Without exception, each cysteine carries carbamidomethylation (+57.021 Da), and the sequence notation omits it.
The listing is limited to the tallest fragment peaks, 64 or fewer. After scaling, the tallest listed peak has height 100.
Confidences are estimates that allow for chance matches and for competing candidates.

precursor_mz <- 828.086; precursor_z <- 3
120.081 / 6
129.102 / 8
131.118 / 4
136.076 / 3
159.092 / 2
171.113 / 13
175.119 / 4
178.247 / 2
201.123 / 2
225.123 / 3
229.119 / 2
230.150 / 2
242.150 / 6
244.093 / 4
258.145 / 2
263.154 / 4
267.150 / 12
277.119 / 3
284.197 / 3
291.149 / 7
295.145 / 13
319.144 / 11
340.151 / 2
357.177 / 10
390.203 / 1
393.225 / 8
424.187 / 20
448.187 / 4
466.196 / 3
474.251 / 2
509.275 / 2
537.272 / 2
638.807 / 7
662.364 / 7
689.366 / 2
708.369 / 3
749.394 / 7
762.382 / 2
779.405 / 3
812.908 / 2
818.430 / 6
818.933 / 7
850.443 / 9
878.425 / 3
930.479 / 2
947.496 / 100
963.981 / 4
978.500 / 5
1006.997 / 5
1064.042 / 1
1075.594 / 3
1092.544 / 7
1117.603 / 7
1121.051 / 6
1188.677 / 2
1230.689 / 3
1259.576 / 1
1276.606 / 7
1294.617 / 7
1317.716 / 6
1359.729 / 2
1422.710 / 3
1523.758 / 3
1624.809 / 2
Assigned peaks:
  136.076 imm Y
  159.092 imm W
  175.119 y(1)
  225.123 b(2)-NH3
  242.150 b(2)
  258.145 int. LSG
  340.151 b(3)-NH3
  357.177 b(3)
  638.807 y(10)-H2O++
  662.364 y(5)
  749.394 y(6)
  762.382 y(12)++
  812.908 y(13)++
  850.443 y(7)
  878.425 y(14)++
  978.500 y(8)
  1006.997 y(17)++
  1092.544 y(9)
  1121.051 y(19)++
  1276.606 y(10)-H2O
  1294.617 y(10)
  1422.710 y(11)
  1523.758 y(12)
  1624.809 y(13)
Peptide matches:
#1 LQDLSGLMTTKW(ox)NQTSPYNLR 0.99
Modifications: oxidation on W12
Formula: C108H172N30O35S
Theoretical neutral mass: 2481.2322 Da
Explained intensity: 28%
Cleavages seen: 14 of 20
Observed mass: 2481.236 Da

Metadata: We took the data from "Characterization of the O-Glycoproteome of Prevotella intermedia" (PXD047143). Material from Prevotella intermedia ATCC 25611 = DSM 20706 was analysed. Sample details: strain: ATCC 25611. Protease used: trypsin. Measurements were performed with Orbitrap Fusion Lumos as the instrument.